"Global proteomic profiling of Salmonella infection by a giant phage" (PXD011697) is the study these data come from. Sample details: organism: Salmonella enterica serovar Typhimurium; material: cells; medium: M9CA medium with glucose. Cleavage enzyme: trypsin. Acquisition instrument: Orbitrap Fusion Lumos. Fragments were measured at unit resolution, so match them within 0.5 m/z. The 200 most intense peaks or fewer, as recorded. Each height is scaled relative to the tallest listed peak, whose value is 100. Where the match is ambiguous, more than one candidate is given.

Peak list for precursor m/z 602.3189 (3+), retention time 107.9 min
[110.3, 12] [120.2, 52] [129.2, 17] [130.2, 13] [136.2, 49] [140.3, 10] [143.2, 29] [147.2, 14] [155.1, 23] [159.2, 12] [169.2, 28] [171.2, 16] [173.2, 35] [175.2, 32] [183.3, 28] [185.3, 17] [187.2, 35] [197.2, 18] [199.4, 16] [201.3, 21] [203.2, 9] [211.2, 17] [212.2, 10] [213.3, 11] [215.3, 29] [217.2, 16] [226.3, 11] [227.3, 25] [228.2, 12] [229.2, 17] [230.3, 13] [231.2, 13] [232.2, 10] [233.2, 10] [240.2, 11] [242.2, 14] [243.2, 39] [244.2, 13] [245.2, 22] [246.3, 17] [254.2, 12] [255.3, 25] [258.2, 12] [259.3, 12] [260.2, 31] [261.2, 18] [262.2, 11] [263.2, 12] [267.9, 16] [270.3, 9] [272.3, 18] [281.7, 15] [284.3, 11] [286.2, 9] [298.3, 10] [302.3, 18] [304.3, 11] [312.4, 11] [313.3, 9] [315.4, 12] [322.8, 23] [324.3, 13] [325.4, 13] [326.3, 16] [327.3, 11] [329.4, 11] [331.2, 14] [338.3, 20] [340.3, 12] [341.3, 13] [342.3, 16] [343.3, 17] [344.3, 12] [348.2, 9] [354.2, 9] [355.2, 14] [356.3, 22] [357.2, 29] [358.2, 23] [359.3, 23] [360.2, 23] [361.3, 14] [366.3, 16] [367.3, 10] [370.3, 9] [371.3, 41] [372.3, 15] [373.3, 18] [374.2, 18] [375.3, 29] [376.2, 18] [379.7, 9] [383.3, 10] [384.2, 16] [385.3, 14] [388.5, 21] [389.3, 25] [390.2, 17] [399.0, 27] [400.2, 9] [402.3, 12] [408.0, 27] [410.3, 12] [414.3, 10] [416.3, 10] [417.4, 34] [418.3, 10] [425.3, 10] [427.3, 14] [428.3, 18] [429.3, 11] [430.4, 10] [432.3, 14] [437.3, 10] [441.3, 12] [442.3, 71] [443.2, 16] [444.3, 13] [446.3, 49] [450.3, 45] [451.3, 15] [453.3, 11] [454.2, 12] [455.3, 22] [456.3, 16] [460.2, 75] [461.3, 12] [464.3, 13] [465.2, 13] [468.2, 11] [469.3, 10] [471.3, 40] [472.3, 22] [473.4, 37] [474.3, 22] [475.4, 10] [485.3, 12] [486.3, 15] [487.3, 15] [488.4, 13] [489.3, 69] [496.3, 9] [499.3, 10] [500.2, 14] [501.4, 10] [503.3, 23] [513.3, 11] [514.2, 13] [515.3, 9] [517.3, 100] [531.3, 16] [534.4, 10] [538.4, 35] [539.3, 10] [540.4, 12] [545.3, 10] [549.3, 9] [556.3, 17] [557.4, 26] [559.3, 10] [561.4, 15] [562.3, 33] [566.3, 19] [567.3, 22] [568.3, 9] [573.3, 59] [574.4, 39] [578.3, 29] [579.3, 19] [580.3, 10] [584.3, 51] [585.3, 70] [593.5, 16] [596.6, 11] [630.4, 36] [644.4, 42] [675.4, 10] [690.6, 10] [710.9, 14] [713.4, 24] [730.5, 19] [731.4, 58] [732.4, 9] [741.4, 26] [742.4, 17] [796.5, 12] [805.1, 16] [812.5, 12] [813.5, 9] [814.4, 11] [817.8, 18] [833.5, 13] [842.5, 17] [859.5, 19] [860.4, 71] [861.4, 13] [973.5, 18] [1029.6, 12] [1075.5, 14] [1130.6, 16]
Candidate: [Delta:H(2)C(2)]-AGFSALASTIETLAAAER
Chance of being right: 0.85
Alternatives: other 0.15
PTMs: an acetaldehyde adduct on the N-terminus
Backbone bonds with an ion: 14 of 17
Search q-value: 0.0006
Measured neutral mass: 1803.935 Da
Order taken from the database: A1-G2, S8-T9, E11-T12
Annotation: 120.2 immonium F, 155.1 b2, 175.2 y1, 302.3 b3, 304.3 y2, 375.3 y3, 389.3 b4, 442.3 b5-H2O, 443.2 b5-H2O isotope, 446.3 y4, 460.2 b5, 461.3 b5 isotope, 473.4 b10²⁺, 487.3 y9²⁺, 517.3 y5, 573.3 b6, 630.4 y6, 644.4 b7, 713.4 b8-H2O or y7-H2O, 731.4 y7 or b8, 860.4 y8, 861.4 y8 isotope, 973.5 y9